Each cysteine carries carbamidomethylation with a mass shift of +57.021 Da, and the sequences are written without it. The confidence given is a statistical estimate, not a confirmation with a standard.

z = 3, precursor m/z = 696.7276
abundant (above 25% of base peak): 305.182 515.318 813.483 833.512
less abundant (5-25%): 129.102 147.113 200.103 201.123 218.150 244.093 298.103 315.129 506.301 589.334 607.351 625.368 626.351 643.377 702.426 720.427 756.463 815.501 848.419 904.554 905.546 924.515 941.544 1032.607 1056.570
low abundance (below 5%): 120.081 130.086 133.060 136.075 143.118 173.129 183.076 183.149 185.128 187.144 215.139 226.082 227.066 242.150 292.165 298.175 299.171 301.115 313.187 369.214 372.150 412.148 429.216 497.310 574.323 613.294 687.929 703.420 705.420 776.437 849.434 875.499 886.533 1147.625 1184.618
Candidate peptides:
  KYTLTLLAQDQGLQPLSAK (0.99)
Modified residues: none
Elemental formula: C94H158N24O29
Precursor error: -0.8 ppm
Matched intensity: 88%
Cleavages seen: 15 of 18
Protein match: Protocadherin-12 (PCDH12, Q9NPG4)
Species: Homo sapiens
Measured neutral mass: 2087.161 Da
Assigned peaks: 129.102 = y1-H2O, 130.086 = y1-NH3, 136.075 = imm. Y, 147.113 = y1, 185.128 = int LA, 187.144 = int TL-CO, 200.103 = int AQ, 201.123 = y2-NH3, 215.139 = int TL, 218.150 = y2, 242.150 = int LQ, 244.093 = int QD, 292.165 = b2, 298.175 = int PLS, 299.171 = int QGL, 301.115 = int DQG, 305.182 = y3, 313.187 = y6-H2O 2+, 315.129 = int AQD, 369.214 = int PLSA, 372.150 = int QDQ, 497.310 = y5-H2O, 506.301 = b4, 515.318 = y5, 574.323 = b10 2+, 589.334 = b5-H2O, 607.351 = b5, 625.368 = y6-H2O, 626.351 = y6-NH3, 643.377 = y6, 702.426 = b6-H2O, 720.427 = b6, 756.463 = y7, 813.483 = y8, 815.501 = b7-H2O, 833.512 = b7, 886.533 = b8-H2O, 904.554 = b8, 924.515 = y9-NH3, 941.544 = y9, 1032.607 = b9, 1056.570 = y10, 1147.625 = b10, 1184.618 = y11

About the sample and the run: The analysed material came from Homo sapiens. Fragmentation mode: HCD.